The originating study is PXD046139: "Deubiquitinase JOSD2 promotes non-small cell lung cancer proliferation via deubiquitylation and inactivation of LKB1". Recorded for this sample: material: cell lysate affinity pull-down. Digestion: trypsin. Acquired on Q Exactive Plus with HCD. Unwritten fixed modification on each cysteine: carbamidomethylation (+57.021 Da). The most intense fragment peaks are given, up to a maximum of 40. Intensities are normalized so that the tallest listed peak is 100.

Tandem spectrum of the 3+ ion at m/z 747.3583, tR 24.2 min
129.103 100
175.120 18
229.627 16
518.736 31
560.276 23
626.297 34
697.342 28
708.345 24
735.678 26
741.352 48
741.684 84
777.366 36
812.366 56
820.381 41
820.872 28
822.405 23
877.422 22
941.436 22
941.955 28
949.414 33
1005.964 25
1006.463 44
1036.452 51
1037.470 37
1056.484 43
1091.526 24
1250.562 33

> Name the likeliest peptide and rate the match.
KTEELSSSQTLSHDGGFFNR, confident, 99%

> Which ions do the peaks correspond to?
741.684 (precursor-NH3+++), 812.366 (y7+), 1036.452 (y9+), 741.352 (precursor-H2O+++), 1006.463 (y18++ 13C), 1056.484 (y19++), 820.381 (y15++), 949.414 (y8+), 518.736 (y9++), 697.342 (y6+), 820.872 (b16-NH3++), 1005.964 (y18++), 1091.526 (b10+), 941.436 (y17++), 175.120 (y1+)

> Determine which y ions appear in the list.
y1, y6, y7, y8, y9, y15, y17, y18 and y19.

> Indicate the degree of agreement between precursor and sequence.
The calculated m/z equals 747.3575; accordingly, the error equals +1.1 ppm.